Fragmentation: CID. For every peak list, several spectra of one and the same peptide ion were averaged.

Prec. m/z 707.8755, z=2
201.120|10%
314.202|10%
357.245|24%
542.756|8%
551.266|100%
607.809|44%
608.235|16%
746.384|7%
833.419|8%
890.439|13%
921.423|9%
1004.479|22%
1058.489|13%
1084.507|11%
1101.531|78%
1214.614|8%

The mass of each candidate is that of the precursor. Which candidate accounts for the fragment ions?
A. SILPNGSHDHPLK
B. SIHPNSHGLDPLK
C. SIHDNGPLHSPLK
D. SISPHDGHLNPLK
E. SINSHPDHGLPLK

Option: A; peptide: SILPNGSHDHPLK.

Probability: 0.99
Interpreted peaks: b(2) (201.120), b(3) (314.202), y(3) (357.245), y(10)-NH3++ (542.756), y(10)++ (551.266), y(11)++ (607.809), internal PNGSHD (608.235), y(6) (746.384), y(7) (833.419), y(8) (890.439), b(9) (921.423), y(9) (1004.479), b(10) (1058.489), y(10)-NH3 (1084.507), y(10) (1101.531), y(11) (1214.614)